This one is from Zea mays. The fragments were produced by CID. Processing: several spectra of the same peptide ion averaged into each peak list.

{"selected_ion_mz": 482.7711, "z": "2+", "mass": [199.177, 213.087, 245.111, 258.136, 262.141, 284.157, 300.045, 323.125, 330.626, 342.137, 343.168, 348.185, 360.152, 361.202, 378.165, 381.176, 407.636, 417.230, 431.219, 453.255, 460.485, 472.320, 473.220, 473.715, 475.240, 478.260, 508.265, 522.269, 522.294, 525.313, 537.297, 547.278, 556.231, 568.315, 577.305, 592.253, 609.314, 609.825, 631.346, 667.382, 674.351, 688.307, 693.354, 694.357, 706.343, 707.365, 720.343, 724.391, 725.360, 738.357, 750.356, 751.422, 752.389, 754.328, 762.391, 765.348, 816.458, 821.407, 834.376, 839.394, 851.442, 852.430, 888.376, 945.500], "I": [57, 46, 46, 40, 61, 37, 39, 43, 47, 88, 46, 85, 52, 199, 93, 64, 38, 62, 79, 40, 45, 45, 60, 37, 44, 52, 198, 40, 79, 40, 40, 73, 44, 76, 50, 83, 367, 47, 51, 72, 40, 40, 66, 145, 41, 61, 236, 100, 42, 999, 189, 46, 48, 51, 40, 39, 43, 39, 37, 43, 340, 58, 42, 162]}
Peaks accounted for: 738.357 is y6, 609.314 is y5, 851.442 is y7, 720.343 is y6-H2O, 361.202 is y3, 508.265 is y4, 378.165 is internal-ETF, 348.185 is internal-TFV, 262.141 is y2, 199.177 is a2, 360.152 is internal-ETF-H2O, 245.111 is y2-NH3
Proposed peptide: LIETFVDK (very high)
Explained intensity: 48%
Residues the ladder does not order: D7-K8